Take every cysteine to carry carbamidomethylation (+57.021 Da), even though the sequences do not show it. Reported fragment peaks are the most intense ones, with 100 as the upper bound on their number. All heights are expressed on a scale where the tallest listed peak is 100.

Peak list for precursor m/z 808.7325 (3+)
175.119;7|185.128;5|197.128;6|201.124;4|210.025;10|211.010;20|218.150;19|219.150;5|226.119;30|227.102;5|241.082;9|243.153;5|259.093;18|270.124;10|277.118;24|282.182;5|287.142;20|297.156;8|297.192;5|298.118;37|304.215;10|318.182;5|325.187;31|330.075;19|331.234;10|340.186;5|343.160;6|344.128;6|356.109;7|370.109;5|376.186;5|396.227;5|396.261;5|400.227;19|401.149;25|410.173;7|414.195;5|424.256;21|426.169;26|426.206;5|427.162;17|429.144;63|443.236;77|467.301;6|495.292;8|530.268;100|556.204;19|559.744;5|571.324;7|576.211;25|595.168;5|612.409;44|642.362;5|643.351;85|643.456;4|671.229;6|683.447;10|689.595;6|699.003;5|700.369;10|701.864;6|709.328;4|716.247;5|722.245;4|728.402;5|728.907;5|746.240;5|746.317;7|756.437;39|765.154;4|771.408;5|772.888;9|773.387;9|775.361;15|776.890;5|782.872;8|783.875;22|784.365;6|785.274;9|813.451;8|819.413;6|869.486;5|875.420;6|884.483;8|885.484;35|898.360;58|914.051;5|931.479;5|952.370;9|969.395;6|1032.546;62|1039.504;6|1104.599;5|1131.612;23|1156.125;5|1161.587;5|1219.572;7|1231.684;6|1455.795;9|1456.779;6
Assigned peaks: 175.119 is y1 | 185.128 is internal IA | 201.124 is internal LS | 226.119 is internal PQ | 241.082 is internal EE-H2O | 259.093 is internal EE | 270.124 is a2 | 277.118 is internal FE | 282.182 is internal IAP | 297.156 is internal APQ | 298.118 is b2 | 325.187 is internal PQV | 343.160 is internal DNI | 376.186 is internal VFE | 396.227 is internal NIAP | 414.195 is internal DNIA | 424.256 is internal PQVV | 426.206 is y4-NH3 | 427.162 is b3 | 443.236 is y4 | 530.268 is y5 | 556.204 is b4 | 571.324 is internal PQVVF | 643.351 is y6 | 671.229 is b5 | 700.369 is internal PQVVFE | 728.402 is y13 2+ | 728.907 is y13 2+ isotope | 756.437 is y7 | 785.274 is b6 | 885.484 is y8 | 898.360 is b7 | 952.370 is b8-NH3 | 969.395 is b8 | 1032.546 is y9 | 1131.612 is y10 | 1455.795 is y13
Top candidate: (pyro)-QWEEDNIAPQVVFEILSPGNR
Est. probability: 0.99
Mods: cyclisation to pyroglutamate on the N-terminus
Formula: C109H162N28O35
Mass error: -0.0 ppm
Bond coverage: 15 of 20
Protein: Sll1461 protein (sll1461, P73439)
Protein positions: 85-105
Taxon: Synechocystis sp.
Order taken from the database: Q1-W2, P9-V11, P18-N20

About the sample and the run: Taxonomy: Synechocystis sp. PCC 6803 substr. GT-I. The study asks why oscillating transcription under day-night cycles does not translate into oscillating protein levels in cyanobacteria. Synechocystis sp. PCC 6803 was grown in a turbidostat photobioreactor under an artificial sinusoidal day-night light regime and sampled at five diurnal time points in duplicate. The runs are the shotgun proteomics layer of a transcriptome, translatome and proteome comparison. The sample was digested using trypsin. The mass spectrometer used was Q Exactive HF, with HCD as the fragmentation method.